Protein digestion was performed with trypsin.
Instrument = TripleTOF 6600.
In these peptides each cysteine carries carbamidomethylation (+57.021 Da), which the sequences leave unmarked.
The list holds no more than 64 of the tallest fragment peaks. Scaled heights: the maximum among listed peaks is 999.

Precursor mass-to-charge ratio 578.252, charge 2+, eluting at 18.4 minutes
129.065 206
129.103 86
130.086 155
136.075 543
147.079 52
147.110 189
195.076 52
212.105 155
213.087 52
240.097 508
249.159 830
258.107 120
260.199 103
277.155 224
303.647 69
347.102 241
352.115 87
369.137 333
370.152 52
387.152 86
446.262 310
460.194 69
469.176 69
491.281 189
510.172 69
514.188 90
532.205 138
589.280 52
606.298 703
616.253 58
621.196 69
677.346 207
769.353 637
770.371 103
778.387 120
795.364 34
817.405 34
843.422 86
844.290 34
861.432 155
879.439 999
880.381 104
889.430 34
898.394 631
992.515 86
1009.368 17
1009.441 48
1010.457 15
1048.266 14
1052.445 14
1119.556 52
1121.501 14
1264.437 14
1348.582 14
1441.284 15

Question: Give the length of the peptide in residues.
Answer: Residue count: 9.

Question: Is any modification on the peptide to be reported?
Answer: No.

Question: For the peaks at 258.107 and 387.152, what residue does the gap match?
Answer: It works out to 129.045, which fits glutamate (E) (residue mass 129.043).

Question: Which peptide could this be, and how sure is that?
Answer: EQEYCGEIK (prob. 99%)

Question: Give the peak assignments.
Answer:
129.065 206 unknown
129.103 86 y1-H2O+
130.086 155 y1-NH3+
136.075 543 immonium Y
147.079 52 unknown
147.110 189 y1+
195.076 52 unknown
212.105 155 unknown
213.087 52 unknown
240.097 508 b2-H2O+
249.159 830 unknown
258.107 120 b2+
260.199 103 y2+
277.155 224 unknown
303.647 69 y5++
347.102 241 int(CGE)
352.115 87 unknown
369.137 333 b3-H2O+
370.152 52 unknown
387.152 86 b3+
446.262 310 y4+
460.194 69 unknown
469.176 69 unknown
491.281 189 unknown
510.172 69 unknown
514.188 90 unknown
532.205 138 b4-H2O+
589.280 52 unknown
606.298 703 y5+
616.253 58 unknown
621.196 69 unknown
677.346 207 unknown
769.353 637 y6+
770.371 103 unknown
778.387 120 unknown
795.364 34 unknown
817.405 34 unknown
843.422 86 unknown
844.290 34 unknown
861.432 155 unknown
879.439 999 unknown
880.381 104 y7-H2O+
889.430 34 unknown
898.394 631 y7+
992.515 86 unknown
1009.368 17 unknown
1009.441 48 y8-NH3+
1010.457 15 unknown
1048.266 14 unknown
1052.445 14 unknown
1119.556 52 unknown
1121.501 14 unknown
1264.437 14 unknown
1348.582 14 unknown
1441.284 15 unknown

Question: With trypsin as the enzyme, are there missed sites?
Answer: It has none.

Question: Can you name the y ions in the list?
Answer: y1, y2, y4, y5, y6 and y7.

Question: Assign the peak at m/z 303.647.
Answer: Ion y5++ is the peak at m/z 303.647: the last 5 residues (CGEIK), charge 2+.

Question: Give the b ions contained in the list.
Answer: b2 and b3.